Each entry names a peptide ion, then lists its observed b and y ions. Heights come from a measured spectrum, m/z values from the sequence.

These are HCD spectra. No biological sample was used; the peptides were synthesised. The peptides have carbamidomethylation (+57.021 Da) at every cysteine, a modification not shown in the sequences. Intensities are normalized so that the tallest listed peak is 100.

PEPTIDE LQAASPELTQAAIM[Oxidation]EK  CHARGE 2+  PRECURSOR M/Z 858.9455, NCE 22
242.1499/55 <b2>;
276.1554/3 <y2>;
313.1870/39 <b3>;
384.2242/33 <b4>;
423.1908/21 <y3>;
454.2313/6 <y8^2+>;
471.2562/58 <b5>;
536.2748/12 <y4>;
607.3120/12 <y5>;
623.8210/15 <y11^2+>;
667.3370/12 <y12^2+>;
678.3491/9 <y6>;
697.3515/3 <b7>;
738.3741/27 <y14^2+>;
802.4034/6 <y15^2+>;
806.4077/9 <y7>;
810.4356/9 <b8>;
907.4553/18 <y8>;
911.4833/3 <b9>;
1020.5394/6 <y9>;
1039.5419/3 <b10>;
1110.5790/3 <b11>;
1181.6161/3 <b12>;
1246.6348/100 <y11>;
1294.7002/6 <b13>;
1333.6667/39 <y12>;
1404.7039/15 <y13>;
1475.7410/27 <y14>

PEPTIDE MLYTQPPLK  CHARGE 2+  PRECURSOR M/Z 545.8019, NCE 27
147.1128/23 <y1>;
245.1318/50 <b2>;
260.1969/11 <y2>;
342.2080/90 <y6^2+>;
408.1952/7 <b3>;
423.7396/9 <y7^2+>;
454.3024/44 <y4>;
582.3610/7 <y5>;
683.4086/32 <y6>;
846.4720/100 <y7>;
959.5560/18 <y8>

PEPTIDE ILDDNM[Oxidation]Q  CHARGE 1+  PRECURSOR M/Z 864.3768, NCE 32
147.0764/8 <y1>;
227.1754/18 <b2>;
294.1118/100 <y2>;
342.2024/15 <b3>;
408.1548/39 <y3>;
457.2293/14 <b4>;
571.2722/20 <b5>;
718.3076/18 <b6>;
751.2927/8 <y6>

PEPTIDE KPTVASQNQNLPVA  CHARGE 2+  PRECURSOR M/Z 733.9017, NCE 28
189.1234/4 <y2>;
226.1550/4 <b2>;
286.1761/100 <y3>;
399.2602/6 <y4>;
426.2711/4 <b4>;
477.7538/3 <b9^2+>;
497.3082/5 <b5>;
534.7753/18 <b10^2+>;
591.3173/27 <b11^2+>;
639.8437/6 <b12^2+>;
689.3779/3 <b13^2+>;
712.3988/4 <b7>;
826.4418/4 <b8>;
954.5003/5 <b9>;
1068.5432/15 <b10>;
1181.6273/67 <b11>

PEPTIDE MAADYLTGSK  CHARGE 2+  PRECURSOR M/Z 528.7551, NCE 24
147.1128/1 <y1>;
203.0849/58 <b2>;
274.1220/12 <b3>;
291.1663/4 <y3>;
389.1489/6 <b4>;
392.2140/7 <y4>;
427.7163/2 <y8^2+>;
463.2349/3 <y9^2+>;
505.2980/7 <y5>;
552.2123/1 <b5>;
665.2963/1 <b6>;
668.3614/13 <y6>;
783.3883/24 <y7>;
854.4254/100 <y8>;
925.4625/53 <y9>

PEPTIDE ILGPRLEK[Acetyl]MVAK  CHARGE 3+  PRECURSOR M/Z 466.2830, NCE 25
147.1128/1 <y1>;
218.1499/2 <y2>;
227.1754/6 <b2>;
557.3260/4 <y9^2+>;
585.8368/100 <y10^2+>;
642.3788/49 <y11^2+>

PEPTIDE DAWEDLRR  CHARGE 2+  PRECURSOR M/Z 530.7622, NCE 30
175.1190/20 <y1>;
187.0713/4 <b2>;
280.1692/9 <y4^2+>;
344.6905/2 <y5^2+>;
373.1506/6 <b3>;
437.7301/15 <y6^2+>;
444.3041/10 <y3>;
473.2487/100 <y7^2+>;
502.1932/2 <b4>;
559.3311/5 <y4>;
617.2202/3 <b5>;
688.3737/4 <y5>;
874.4530/1 <y6>;
886.4053/10 <b7>

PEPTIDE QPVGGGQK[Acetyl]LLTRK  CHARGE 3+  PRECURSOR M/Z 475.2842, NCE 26
259.1765/1 <y4^2+>;
303.2139/2 <y2>;
315.7185/2 <y5^2+>;
400.7713/3 <y6^2+>;
404.2616/5 <y3>;
493.3113/7 <y8^2+>;
517.3456/11 <y4>;
521.8220/17 <y9^2+>;
550.3328/100 <y10^2+>;
599.8669/41 <y11^2+>;
630.4297/9 <y5>;
639.3699/2 <b12^2+>;
648.3933/2 <y12^2+>;
800.5353/2 <y6>

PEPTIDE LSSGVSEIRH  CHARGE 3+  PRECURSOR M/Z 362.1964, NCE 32
156.0768/25 <y1>;
201.1234/19 <b2>;
213.1346/1 <y3^2+>;
312.1779/13 <y2>;
321.1719/11 <y5^2+>;
370.7061/6 <y6^2+>;
399.2169/8 <y7^2+>;
425.2619/47 <y3>;
442.7329/7 <y8^2+>;
554.3045/30 <y4>;
641.3365/100 <y5>;
740.4050/12 <y6>;
797.4265/25 <y7>;
884.4584/4 <y8>

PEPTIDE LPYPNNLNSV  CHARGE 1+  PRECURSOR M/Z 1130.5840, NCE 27
211.1441/3 <b2>;
374.2074/3 <b3>;
471.2602/2 <b4>;
585.3031/6 <b5>;
699.3461/9 <b6>;
757.3839/100 <y7>;
920.4472/23 <y8>;
1017.5000/22 <y9>